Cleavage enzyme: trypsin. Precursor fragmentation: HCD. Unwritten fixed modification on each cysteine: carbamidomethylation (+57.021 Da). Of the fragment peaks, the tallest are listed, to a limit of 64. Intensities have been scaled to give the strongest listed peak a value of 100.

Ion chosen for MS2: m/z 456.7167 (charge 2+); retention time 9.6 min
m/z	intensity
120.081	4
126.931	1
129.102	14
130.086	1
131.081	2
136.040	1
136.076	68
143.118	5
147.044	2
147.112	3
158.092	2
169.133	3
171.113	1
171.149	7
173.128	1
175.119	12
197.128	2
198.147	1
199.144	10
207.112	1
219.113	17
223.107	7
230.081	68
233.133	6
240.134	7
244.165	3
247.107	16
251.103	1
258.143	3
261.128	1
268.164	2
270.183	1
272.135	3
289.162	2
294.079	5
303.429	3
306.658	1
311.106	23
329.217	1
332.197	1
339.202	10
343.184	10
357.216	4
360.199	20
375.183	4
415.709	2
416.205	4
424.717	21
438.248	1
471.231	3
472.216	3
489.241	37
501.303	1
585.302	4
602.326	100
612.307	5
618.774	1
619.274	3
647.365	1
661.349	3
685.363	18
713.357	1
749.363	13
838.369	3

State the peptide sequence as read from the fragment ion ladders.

The uncharged mass of the precursor at m/z 456.7167 (2+) is 911.419 Da.

y ladder as read from the C-terminus, with water plus a proton (19.018) as the base:
y1 175.119: +156.101 = R
y2 289.162: +114.043 = N
y3 360.199: +71.037 = A
y4 489.241: +129.042 = E
y5 602.326: +113.085 = L/I
y6 749.363: +147.037 = M(+15.99)
Interval from the last y ion to the full peptide (MH+): 163.06 = Y

Sequence matched: YM(ox)IEANR (theoretical mass 911.417 Da). Telling L from I takes more than these masses.

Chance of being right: 0.99
Peak labels: 602.326 (y5), 136.076 (immonium Y), 489.241 (y4), 311.106 (b2), 424.717 (prec-64(2+)), 360.199 (y3), 685.363 (y6-64), 247.107 (b2-64), 749.363 (y6), 175.119 (y1), 343.184 (y6-64(2+)), 233.133 (internal M(ox)I-28), 585.302 (y5-17), 375.183 (y6(2+)), 471.231 (y4-18), 272.135 (y2-17), 472.216 (y4-17), 289.162 (y2), 158.092 (y1-17), 261.128 (internal M(ox)I)